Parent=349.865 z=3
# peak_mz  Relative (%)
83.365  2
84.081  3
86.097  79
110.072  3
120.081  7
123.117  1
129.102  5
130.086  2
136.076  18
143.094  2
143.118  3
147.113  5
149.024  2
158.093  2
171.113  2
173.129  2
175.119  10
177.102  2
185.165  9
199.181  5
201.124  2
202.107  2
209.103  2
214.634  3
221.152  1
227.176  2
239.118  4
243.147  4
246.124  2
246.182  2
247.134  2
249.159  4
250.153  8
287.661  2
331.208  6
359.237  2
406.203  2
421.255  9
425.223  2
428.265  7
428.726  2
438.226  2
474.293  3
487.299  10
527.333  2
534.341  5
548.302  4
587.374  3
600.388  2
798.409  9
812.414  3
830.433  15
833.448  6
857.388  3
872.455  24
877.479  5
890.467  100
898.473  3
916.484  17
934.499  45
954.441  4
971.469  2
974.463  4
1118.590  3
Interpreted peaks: 147.11 y1, 934.50 y8, 227.18 b2, 129.10 y1-H2O, 130.09 y1-NH3, 916.48 y8-H2O, 438.23 b4-H2O, 199.18 a2, 84.08 imm K-NH3, 86.10 imm L/I, 120.08 imm F
Putative peptide: LLNDIQGFK
Match confidence: 35%
Neutral mass: 1046.573 Da

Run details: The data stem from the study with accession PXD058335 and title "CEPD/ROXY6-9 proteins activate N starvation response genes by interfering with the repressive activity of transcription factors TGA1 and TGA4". The origin of the sample is Arabidopsis thaliana. enzyme=trypsin. Mass spectrometer used: Q Exactive HF. Processing: isotope clusters collapsed and converted to charge 1; other peaks left as measured.